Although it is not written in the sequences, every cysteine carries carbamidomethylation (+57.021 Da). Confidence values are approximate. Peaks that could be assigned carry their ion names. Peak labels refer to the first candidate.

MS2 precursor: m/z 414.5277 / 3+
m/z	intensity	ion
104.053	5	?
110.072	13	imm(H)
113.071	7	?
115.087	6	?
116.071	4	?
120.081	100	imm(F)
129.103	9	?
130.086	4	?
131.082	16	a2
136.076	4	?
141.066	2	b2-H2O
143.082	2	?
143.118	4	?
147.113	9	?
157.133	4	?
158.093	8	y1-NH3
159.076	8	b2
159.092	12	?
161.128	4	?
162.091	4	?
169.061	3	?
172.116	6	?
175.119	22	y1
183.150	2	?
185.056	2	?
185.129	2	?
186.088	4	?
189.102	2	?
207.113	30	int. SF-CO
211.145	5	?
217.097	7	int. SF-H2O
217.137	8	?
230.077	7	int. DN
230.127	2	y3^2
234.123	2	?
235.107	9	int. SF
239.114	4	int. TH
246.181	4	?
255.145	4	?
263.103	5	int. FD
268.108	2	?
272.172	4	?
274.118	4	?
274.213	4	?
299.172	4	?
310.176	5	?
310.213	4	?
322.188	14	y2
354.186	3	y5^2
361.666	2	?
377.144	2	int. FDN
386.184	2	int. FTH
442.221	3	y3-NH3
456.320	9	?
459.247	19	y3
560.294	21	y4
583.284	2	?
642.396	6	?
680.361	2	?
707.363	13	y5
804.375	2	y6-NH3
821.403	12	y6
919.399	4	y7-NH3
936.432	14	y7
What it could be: {"ASFDNFTHFR": 0.99}
Mods: none
Formula: C57H76N16O16
Monoisotopic mass: 1240.5625 Da
Precursor error: -1.0 ppm
Explained intensity: 67%
Measured neutral mass: 1240.561 Da

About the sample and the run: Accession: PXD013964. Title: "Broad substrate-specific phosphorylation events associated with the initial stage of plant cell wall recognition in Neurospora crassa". The sample was prepared from Neurospora crassa. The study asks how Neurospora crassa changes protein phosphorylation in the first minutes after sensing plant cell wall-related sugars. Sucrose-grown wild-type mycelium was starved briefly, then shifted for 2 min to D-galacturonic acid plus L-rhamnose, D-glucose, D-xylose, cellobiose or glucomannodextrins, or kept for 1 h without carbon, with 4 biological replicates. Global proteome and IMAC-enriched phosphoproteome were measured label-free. Recorded for this sample: strain: FGSC 2489; genotype: wild type; medium: Vogel's salts, pre-grown on 2% sucrose; treatment: D-galacturonic acid + L-rhamnose; dose: 1 mM each; time: 2 minute. Digestion: trypsin. Tandem mass spectra were obtained on Q Exactive.